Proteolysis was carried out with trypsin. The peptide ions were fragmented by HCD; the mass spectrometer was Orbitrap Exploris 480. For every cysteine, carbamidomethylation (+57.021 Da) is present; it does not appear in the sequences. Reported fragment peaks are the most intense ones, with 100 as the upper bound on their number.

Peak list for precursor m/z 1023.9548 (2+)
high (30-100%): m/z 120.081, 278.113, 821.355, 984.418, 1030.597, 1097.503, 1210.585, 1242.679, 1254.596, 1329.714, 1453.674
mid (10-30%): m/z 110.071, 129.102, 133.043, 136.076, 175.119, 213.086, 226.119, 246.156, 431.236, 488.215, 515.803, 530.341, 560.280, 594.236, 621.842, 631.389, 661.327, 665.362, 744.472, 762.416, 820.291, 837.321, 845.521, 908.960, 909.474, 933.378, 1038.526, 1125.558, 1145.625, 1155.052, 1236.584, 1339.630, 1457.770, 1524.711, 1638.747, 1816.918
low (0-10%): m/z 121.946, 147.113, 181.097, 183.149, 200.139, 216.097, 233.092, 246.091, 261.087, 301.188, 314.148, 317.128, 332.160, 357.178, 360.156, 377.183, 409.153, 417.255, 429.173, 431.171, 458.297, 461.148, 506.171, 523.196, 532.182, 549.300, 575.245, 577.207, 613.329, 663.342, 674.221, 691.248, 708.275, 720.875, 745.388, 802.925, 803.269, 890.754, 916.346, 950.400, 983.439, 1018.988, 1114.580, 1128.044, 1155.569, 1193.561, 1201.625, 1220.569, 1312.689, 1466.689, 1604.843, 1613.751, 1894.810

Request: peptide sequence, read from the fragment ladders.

The neutral mass of the precursor (m/z 1023.9548, 2+) is 2045.895 Da.

y ladder, starting at 19.018 for water plus a proton, read from the C-terminus:
y1 175.119: +156.101 = R
y2 246.156: +71.037 = A
y4 431.236: +185.080 = perhaps A + N, or G + Q (order unknown)
y5 560.280: +129.044 = tentatively E
y6 661.327: +101.047 = T
y7 821.355: +160.028 = C(+57.02)
y8 984.418: +163.063 = Y
y9 1097.503: +113.085 = L/I
y10 1210.585: +113.082 = L/I
y11 1339.630: +129.045 = E
y12 1453.674: +114.044 = N
y13 1524.711: +71.037 = A
y14 1638.747: +114.036 = N
Step from the last y ion to MH+: 408.16 = an unresolved gap

b-ion series, N-terminus onward, starting at 1.007 (a proton):
b2 278.113: +277.106 = perhaps N + Y (order unknown)
b3 409.153: +131.040 = M
b4 523.196: +114.043 = N
b5 594.236: +71.040 = A
b6 708.275: +114.039 = N
b7 837.321: +129.046 = E
b8 950.400: +113.079 = L/I

Putting the steps together: [277.106 Da]MNANELLYCT[129.044 Da][185.080 Da]AR. This is not a full sequence. Leu and Ile weigh the same, so both are written L.

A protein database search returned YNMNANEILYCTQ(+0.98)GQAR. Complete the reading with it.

The gap of 277.106 is YN, calculated 277.106.
The gap of 129.044 is Q(+0.98), calculated 129.043.
The gap of 185.080 is GQ, calculated 185.080.
Total: 2045.894 Da calculated, 2045.895 Da from the precursor.

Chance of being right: 0.98
Explained peaks: 133.043: imm. C(cam), 136.076: imm. Y, 175.119: y1, 246.091: int(NM), 246.156: y2, 261.087: b2-NH3, 278.113: b2, 317.128: int(MNA), 357.178: int(NEI), 409.153: b3, 429.173: int(NANE), 431.171: int(NMNA), 431.236: y4, 506.171: b4-NH3, 523.196: b4, 560.280: y5, 577.207: b5-NH3, 594.236: b5, 661.327: y6, 691.248: b6-NH3, 708.275: b6, 820.291: b7-NH3, 821.355: y7, 837.321: b7, 933.378: b8-NH3, 950.400: b8, 984.418: y8, 1097.503: y9, 1193.561: y10-NH3, 1210.585: y10, 1339.630: y11, 1453.674: y12, 1524.711: y13, 1638.747: y14